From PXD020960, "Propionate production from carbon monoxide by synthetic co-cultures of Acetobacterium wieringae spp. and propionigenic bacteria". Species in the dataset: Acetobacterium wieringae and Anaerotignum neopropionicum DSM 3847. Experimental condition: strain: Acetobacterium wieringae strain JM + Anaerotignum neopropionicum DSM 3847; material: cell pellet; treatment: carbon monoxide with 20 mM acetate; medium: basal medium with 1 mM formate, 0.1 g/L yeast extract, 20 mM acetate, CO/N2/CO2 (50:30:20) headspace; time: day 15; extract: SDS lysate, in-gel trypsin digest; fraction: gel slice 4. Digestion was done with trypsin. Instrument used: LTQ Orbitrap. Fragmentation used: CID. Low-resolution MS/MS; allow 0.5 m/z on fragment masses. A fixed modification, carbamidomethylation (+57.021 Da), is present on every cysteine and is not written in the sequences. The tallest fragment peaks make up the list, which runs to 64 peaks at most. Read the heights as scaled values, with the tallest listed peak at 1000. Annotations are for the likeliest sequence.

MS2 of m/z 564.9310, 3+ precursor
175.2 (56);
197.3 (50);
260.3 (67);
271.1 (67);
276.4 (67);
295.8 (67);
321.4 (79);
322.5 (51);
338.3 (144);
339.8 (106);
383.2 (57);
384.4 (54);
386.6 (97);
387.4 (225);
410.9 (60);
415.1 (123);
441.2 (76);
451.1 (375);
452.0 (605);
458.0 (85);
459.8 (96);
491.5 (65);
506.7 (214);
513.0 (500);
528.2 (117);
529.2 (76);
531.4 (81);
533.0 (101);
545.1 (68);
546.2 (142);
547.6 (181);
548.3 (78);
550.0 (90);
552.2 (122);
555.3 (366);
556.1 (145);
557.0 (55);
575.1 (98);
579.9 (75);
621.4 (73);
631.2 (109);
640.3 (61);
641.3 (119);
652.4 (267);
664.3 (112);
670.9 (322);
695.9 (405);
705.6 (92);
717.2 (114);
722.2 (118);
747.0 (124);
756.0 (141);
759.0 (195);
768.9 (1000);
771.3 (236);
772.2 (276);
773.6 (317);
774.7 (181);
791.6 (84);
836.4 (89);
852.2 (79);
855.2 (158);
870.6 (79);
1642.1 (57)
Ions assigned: 260.3 (y2), 386.6 (b7++), 415.1 (b8++), 452.0 (b5 or y8-H2O++), 579.9 (b11-H2O++), 621.4 (y10++), 664.3 (y5), 670.9 (y11++), 717.2 (b13++ or y6-H2O), 768.9 (y13++), 772.2 (b7), 773.6 (b14++)
Putative IDs:
* GVPVVCCGEAM(ox)QELK [0.90]
Modifications: oxidation on M11
Molecular formula: C69H117N19O24S3